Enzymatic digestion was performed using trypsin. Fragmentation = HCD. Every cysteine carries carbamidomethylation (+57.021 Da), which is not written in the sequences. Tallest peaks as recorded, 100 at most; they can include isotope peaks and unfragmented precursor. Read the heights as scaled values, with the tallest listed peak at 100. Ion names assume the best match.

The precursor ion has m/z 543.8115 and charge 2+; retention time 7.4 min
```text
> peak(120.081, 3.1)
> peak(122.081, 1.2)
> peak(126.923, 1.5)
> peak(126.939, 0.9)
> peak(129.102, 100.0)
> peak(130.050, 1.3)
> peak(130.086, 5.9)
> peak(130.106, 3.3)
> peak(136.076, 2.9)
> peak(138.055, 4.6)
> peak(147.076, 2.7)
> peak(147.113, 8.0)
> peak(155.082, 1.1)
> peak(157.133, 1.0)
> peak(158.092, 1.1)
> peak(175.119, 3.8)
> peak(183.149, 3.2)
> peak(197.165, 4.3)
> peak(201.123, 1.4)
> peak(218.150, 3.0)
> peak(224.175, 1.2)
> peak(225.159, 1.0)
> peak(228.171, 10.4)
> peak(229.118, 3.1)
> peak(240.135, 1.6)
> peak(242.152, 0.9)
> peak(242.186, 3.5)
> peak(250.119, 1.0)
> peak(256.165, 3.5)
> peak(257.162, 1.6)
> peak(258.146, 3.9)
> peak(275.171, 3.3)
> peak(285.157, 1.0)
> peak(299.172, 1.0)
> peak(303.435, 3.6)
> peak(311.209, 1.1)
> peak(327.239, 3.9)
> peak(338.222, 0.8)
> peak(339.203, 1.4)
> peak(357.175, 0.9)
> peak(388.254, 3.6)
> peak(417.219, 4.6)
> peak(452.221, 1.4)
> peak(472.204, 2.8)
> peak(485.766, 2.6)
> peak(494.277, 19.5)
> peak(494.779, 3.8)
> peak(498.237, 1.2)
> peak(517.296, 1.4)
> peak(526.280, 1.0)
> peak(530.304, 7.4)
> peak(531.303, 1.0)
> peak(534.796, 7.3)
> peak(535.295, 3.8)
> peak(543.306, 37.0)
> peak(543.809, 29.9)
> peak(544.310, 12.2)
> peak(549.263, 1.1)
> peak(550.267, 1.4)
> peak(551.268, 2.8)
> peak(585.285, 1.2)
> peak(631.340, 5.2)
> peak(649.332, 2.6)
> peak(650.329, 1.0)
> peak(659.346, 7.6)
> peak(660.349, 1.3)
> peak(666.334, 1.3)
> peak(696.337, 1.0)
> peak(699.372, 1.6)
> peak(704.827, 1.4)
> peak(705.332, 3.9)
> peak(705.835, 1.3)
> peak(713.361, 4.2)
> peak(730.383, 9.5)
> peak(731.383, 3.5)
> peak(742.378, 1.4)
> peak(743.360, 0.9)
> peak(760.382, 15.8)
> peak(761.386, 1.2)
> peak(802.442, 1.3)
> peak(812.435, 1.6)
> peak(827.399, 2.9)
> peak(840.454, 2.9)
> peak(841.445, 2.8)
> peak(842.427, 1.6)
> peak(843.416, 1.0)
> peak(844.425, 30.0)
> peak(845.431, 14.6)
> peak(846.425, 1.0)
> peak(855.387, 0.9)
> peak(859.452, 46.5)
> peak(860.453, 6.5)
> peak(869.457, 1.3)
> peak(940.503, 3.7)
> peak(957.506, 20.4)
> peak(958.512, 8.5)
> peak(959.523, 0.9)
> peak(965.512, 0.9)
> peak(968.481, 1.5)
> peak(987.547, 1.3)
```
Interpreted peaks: y1-H2O 129.102 | y1-NH3 130.086 | y1-H2O iso1 130.106 | y1 147.113 | b2 228.171 | y2-H2O 257.162 | y2-NH3 258.146 | y2 275.171 | b3 327.239 | NEL internal 357.175 | y3 388.254 | VENE internal 472.204 | y8-NH3^2 485.766 | y8^2 494.277 | y8^2 iso1 494.779 | y4 517.296 | parent^2 543.809 | parent^2 iso1 544.310 | y5 631.340 | b6 699.372 | y6-H2O 742.378 | y6-NH3 743.360 | y6 760.382 | y6 iso1 761.386 | y7-H2O 841.445 | y7-NH3 842.427 | y7 859.452 | y7 iso1 860.453 | b8 940.503 | y8 987.547
Plausible peptides: {"VKVENELQK": "99%"}
Modifications: none | Elemental formula: C47H83N13O16 | Precursor mass error: +0.3 ppm | Explained intensity: 54% | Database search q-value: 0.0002